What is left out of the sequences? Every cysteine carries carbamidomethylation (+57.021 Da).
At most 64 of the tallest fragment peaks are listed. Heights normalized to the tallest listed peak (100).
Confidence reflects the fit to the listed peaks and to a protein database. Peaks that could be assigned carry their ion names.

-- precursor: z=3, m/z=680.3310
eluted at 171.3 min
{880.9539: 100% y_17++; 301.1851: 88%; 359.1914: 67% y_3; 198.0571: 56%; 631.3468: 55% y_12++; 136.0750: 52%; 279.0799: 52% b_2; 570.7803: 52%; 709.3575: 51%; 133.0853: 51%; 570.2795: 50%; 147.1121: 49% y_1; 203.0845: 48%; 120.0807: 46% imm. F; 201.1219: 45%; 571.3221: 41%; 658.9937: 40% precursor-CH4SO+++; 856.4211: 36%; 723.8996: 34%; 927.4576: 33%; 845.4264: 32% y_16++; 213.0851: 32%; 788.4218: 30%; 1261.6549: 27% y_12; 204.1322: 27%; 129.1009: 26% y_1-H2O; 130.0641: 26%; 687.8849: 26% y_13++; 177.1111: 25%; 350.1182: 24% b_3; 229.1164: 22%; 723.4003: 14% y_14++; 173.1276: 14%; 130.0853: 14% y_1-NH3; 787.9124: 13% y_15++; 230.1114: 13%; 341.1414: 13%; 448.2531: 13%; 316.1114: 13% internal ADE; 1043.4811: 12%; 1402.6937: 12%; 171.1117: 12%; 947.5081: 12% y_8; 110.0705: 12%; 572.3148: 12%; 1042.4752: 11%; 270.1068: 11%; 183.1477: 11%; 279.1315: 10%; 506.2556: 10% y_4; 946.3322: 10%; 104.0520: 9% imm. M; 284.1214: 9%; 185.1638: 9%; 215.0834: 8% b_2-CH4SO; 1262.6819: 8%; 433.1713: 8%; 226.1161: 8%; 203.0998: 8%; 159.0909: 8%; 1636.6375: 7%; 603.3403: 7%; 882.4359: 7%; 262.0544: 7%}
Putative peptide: MM(ox)ADEALGSGLVSRVFPDK
Estimated probability: 80%
Other possibilities: M(ox)MADEALGSGLVSRVFPDK 10%
The peaks do not settle the modification site.
Taxon: Homo sapiens; Measured neutral mass: 2037.971 Da

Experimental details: The sample was prepared from Homo sapiens. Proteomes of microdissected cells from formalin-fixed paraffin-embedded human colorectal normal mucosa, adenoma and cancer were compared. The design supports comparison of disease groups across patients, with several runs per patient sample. The sample: material: colorectal tissue, microdissected cells (FFPE); clinical group: adenoma. Proteolysis: trypsin. Fragmentation method: HCD.